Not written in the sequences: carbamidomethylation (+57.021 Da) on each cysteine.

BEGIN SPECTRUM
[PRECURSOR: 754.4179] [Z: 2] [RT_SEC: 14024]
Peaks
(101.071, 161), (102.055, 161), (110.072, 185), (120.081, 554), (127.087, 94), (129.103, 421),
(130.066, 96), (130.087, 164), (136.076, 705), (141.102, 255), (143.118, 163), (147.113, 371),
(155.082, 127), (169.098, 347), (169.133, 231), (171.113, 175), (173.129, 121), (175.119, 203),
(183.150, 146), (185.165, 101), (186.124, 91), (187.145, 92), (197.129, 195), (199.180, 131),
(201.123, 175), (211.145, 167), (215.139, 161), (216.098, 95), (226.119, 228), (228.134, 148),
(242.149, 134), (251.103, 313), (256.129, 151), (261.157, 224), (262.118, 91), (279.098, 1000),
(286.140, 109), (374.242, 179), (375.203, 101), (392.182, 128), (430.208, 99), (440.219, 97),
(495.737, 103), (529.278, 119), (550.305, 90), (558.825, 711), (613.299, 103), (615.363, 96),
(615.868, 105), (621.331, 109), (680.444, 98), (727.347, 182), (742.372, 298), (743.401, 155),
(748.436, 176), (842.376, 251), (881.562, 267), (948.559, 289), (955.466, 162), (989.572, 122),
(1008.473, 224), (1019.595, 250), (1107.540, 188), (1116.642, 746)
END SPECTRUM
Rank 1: YDLPASINFILNK [0.90]
PTMs: none
Calculated monoisotopic mass: 1506.8082 Da
Matched intensity: 61%
Bond coverage: 8 of 12
Protein match: Lysosomal acid lipase/cholesteryl ester hydrolase (LIPA, P38571)
Location: 150-162
Precursor neutral mass: 1506.821 Da
Stretches of unproven order: Y1-D2, S6-I7, N8-I10
Ion assignments: {"imm. F": 120.08, "y1-H2O": 129.10, "y1-NH3": 130.09, "imm. Y": 136.08, "int PA-CO": 141.10, "y1": 147.11, "int PA": 169.10, "int SI-CO": 173.13, "int LP-CO": 183.15, "int SI": 201.12, "int LP": 211.15, "int IN": 228.13, "a2": 251.10, "int PAS": 256.13, "y2": 261.16, "int NF": 262.12, "b2": 279.10, "y3": 374.24, "int INF": 375.20, "b3": 392.18, "y10++": 558.83, "y11++": 615.36, "y11++ isotope": 615.87, "b7-H2O": 742.37, "y6": 748.44, "y8": 948.56, "y9": 1019.60, "y10": 1116.64}

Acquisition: Biological source: Homo sapiens. Experimental condition: material: cell line; strain: A2780CP70. Digestion was done with trypsin. Which fragmentation method? HCD.